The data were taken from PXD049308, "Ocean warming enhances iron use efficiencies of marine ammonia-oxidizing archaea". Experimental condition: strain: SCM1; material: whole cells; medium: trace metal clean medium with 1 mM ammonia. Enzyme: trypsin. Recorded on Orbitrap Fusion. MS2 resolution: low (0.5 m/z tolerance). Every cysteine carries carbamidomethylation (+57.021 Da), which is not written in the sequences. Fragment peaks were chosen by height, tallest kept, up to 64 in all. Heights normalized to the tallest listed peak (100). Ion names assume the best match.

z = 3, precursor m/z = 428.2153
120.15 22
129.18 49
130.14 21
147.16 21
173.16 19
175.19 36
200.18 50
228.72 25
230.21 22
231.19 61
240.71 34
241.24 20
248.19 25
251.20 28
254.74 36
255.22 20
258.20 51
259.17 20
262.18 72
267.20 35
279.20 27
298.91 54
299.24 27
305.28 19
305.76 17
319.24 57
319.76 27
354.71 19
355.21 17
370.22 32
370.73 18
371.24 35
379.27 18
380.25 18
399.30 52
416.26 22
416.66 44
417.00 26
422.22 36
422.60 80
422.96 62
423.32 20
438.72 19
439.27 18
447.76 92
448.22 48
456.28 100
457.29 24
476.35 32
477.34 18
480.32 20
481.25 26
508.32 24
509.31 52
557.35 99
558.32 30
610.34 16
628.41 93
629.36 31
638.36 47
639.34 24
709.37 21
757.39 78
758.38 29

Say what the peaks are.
[(175.19, "y1 +R"), (262.18, "y2 +S"), (399.30, "y3 +H"), (456.28, "y4 +G"), (228.72, "y4 2+"), (557.35, "y5 +T"), (279.20, "y5 2+"), (628.41, "y6 +A"), (757.39, "y7 +E"), (379.27, "y7 2+"), (447.76, "y8 2+ +H"), (258.20, "b2-H2O"), (508.32, "b4-H2O"), (354.71, "b6-H2O 2+"), (248.19, "a2"), (422.60, "p-H2O 3+"), (120.15, "imm. F"), (457.29, "y4 isotope"), (558.32, "y5 isotope"), (629.36, "y6 isotope"), (758.38, "y7 isotope")]

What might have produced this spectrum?
- QFIHEATGHSR	0.99

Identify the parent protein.
Malate dehydrogenase (mdh, A9A450), residues 152 to 162.